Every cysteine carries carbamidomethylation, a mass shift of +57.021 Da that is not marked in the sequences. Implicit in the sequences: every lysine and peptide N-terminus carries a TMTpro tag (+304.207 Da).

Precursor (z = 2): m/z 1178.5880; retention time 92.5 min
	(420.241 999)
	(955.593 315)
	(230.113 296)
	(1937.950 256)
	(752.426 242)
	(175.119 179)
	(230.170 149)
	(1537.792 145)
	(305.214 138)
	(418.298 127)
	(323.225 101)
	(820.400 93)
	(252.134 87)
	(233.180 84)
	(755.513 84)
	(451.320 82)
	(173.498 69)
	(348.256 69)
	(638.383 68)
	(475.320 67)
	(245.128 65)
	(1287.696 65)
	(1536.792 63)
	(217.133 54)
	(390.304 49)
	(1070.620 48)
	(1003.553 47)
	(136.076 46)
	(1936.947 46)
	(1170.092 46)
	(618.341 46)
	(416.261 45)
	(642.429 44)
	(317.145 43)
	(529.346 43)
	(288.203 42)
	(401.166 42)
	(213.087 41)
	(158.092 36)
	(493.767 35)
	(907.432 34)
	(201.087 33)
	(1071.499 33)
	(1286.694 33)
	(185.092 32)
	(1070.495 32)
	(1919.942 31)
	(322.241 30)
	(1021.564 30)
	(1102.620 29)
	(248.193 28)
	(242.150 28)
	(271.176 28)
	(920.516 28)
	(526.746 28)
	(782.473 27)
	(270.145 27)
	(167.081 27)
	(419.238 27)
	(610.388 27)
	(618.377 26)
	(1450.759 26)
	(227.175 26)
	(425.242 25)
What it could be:
1. DPTSDSYSEDAELLLQIR | 0.90
Modifications: only the fixed ones
Calculated mass: 2355.1766 Da
Precursor mass error: -6.4 ppm
Backbone bonds with an ion: 13 of 17
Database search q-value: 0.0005
Protein match: SUMO-activating enzyme subunit 1 (Sae1, Q6AXQ0)
Position in protein: 259-276
Labelled peaks: immonium Y (136.08), y1-NH3 (158.09), y1 (175.12), AE internal (201.09), LL internal (227.18), LQ internal (242.15), y2-NH3 (271.18), y2 (288.20), tag ion (305.21), PTSD internal (401.17), y3 (416.26), b1 (420.24), y4 (529.35), b3 (618.34), y5 (642.43), y6 (755.51), b5 (820.40), b6 (907.43), y8 (955.59), b7 (1070.50), y9 (1070.62), b7 isotope (1071.50), parent-NH3 2+ (1170.09), y11 (1286.69), y13 (1536.79), y17 (1936.95)

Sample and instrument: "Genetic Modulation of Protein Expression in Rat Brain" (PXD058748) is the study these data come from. The sample was prepared from Rattus norvegicus. Sample details: material: whole brain. For digestion, trypsin was used. Instrument = Orbitrap Fusion; fragmentation = HCD.